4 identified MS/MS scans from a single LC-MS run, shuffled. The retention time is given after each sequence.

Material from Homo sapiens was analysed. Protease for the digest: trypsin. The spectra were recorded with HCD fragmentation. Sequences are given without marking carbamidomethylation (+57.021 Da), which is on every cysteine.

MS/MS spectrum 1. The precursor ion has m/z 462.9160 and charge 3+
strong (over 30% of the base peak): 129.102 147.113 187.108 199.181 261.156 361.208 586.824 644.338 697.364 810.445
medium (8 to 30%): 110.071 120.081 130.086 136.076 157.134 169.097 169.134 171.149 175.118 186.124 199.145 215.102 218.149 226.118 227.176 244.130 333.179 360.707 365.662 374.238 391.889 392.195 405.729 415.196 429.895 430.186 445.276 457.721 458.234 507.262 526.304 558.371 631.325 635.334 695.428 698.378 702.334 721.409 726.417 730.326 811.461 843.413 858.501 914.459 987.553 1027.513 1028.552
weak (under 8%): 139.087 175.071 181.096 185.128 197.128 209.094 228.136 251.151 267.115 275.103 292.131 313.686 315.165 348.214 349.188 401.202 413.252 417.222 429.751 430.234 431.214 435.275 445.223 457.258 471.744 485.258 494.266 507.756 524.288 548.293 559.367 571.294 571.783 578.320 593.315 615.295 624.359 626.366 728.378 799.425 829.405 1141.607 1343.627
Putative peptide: VDGKEYHLAINK
Conf.: 99%
What each peak is:
* 110.071 = imm H
* 129.102 = y1-H2O+
* 130.086 = y1-NH3+
* 136.076 = imm Y
* 147.113 = y1+
* 187.108 = a2+
* 215.102 = b2+
* 244.130 = a3+
* 261.156 = y2+
* 315.165 = int GKE
* 348.214 = y6++
* 374.238 = y3+
* 415.196 = b7++
* 429.751 = y7++
* 429.895 = y11+++
* 435.275 = int HLAI
* 445.276 = y4+
* 471.744 = b8++
* 485.258 = y8-H2O++
* 494.266 = y8++
* 507.262 = b9++
* 558.371 = y5+
* 578.320 = y10-NH3++
* 586.824 = y10++
* 635.334 = y11-H2O++
* 644.338 = y11++
* 695.428 = y6+
Eluted at 20.6 min

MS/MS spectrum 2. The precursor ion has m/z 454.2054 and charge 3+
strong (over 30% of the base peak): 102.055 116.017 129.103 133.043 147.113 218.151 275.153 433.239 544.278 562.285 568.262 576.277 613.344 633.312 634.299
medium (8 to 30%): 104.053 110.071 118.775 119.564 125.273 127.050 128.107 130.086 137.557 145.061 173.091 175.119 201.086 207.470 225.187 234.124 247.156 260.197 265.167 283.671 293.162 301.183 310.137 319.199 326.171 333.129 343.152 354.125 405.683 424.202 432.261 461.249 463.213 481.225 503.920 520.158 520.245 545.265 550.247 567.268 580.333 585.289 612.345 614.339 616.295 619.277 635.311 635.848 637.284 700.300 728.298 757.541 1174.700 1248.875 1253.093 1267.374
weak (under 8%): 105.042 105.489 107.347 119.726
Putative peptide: (+42.01)-IHMGSCAENTAK
Conf.: 99%
What each peak is:
* 102.055 = imm E
* 104.053 = imm M
* 110.071 = imm H
* 127.050 = int GS-H2O
* 128.107 = a1+
* 129.103 = y1-H2O+
* 130.086 = y1-NH3+
* 133.043 = imm C(cam)
* 145.061 = int GS
* 147.113 = y1+
* 173.091 = int TA
* 201.086 = int AE
* 218.151 = y2+
* 265.167 = a2+
* 275.153 = b2-H2O+
* 293.162 = b2+
* 301.183 = y3-H2O+
* 319.199 = y3+
* 424.202 = b3+
* 433.239 = y4+
* 463.213 = b4-H2O+
* 481.225 = b4+
* 544.278 = y5-H2O+
* 545.265 = y5-NH3+
* 550.247 = b5-H2O+
* 562.285 = y5+
* 568.262 = b5+
* 616.295 = y6-NH3+
* 728.298 = b6+
Eluted at 19.5 min

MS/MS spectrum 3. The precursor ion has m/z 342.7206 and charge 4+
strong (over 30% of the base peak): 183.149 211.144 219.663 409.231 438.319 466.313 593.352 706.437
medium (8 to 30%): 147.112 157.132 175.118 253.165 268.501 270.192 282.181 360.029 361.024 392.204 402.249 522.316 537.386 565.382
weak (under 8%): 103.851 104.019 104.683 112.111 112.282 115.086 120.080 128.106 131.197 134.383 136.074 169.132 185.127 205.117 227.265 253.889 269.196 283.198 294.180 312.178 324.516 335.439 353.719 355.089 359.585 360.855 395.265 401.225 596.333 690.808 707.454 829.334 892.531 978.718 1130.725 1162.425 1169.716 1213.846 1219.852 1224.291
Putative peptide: LRPVVPLALPHR
Conf.: 99%
What each peak is:
* 157.132 = int LA-CO
* 175.118 = y1+
* 183.149 = int PL-CO
* 185.127 = int LA
* 205.117 = y3++
* 211.144 = int PL
* 253.165 = b2-NH3+
* 268.501 = y7+++
* 270.192 = b2+
* 282.181 = int PLA
* 283.198 = b5++
* 312.178 = y2+
* 353.719 = y6++
* 392.204 = y3-NH3+
* 395.265 = int PLAL
* 402.249 = y7++
* 409.231 = y3+
* 438.319 = a4+
* 466.313 = b4+
* 522.316 = y4+
* 537.386 = a5+
* 565.382 = b5+
* 593.352 = y5+
* 706.437 = y6+
Eluted at 33.0 min

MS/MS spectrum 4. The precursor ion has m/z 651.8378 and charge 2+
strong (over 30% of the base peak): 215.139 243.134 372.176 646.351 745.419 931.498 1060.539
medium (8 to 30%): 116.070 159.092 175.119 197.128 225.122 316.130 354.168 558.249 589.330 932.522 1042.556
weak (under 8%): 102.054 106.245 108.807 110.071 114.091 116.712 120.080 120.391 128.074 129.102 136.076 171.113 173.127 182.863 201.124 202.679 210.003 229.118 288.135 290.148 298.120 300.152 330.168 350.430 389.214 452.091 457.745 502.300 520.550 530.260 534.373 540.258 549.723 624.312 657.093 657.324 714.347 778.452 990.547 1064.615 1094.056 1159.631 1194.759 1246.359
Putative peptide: (+42.01)-TVEWVGSLVDR
Conf.: 99%
What each peak is:
* 102.054 = imm E
* 116.070 = a1+
* 159.092 = imm W
* 173.127 = int SL-CO
* 175.119 = y1+
* 201.124 = int SL
* 215.139 = a2+
* 225.122 = b2-H2O+
* 229.118 = int VE
* 243.134 = b2+
* 288.135 = int EW-CO
* 290.148 = y2+
* 298.120 = int EW-H2O
* 316.130 = int EW
* 354.168 = b3-H2O+
* 372.176 = b3+
* 389.214 = y3+
* 457.745 = y8-NH3++
* 502.300 = y4+
* 589.330 = y5+
* 646.351 = y6+
* 657.324 = b5+
* 714.347 = b6+
* 745.419 = y7+
* 931.498 = y8+
* 1060.539 = y9+
Eluted at 45.3 min